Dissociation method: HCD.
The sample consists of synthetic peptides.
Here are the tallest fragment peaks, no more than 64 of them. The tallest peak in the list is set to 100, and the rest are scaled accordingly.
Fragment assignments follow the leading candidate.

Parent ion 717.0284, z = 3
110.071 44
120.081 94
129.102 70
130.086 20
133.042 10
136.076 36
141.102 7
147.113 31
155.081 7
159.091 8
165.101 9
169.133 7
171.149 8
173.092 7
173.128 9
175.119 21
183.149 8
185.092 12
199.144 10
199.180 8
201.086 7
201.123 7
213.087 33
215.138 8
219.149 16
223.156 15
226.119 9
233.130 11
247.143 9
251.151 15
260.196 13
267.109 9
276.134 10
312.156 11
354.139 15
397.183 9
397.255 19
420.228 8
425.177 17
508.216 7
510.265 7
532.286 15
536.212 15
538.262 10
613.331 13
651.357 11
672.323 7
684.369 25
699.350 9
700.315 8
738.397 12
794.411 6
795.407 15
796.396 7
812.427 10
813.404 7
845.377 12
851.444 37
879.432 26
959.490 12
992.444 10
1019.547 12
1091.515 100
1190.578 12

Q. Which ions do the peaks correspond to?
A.
147.11 y1 +K
260.20 y2 +I
397.26 y3 +H
613.33 y5 +SE
684.37 y6 +A
812.43 y7 +Q
959.49 y8 +F
247.14 b2 +VF
532.29 b4 +ER
879.43 b7 +PSY
1091.52 b9 +PD
1190.58 b10 +V
129.10 y1-18
130.09 y1-17
794.41 y7-18
795.41 y7-17
699.35 b6-17
219.15 a2
851.44 a7
185.09 internal PS
213.09 internal PD
223.16 internal HI-28
251.15 internal HI
267.11 internal EH
276.13 internal FQ
312.16 internal PDV
354.14 internal SEH
425.18 internal ASEH
110.07 H immonium
120.08 F immonium
136.08 Y immonium

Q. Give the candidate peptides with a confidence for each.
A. VFERPSYPDVFQASEHIK
Certainty: 99%

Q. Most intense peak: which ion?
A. The peak at m/z 1091.515 comes from b9, that is, the first 9 residues (VFERPSYPD), charge 1+.

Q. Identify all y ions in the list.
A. y1, y2, y3, y5, y6, y7 and y8.

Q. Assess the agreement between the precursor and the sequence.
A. m/z calculated: 717.0286. Resulting error: -0.3 ppm.

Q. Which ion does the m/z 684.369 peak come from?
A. m/z 684.369: y6, the last 6 residues (ASEHIK), charge 1+.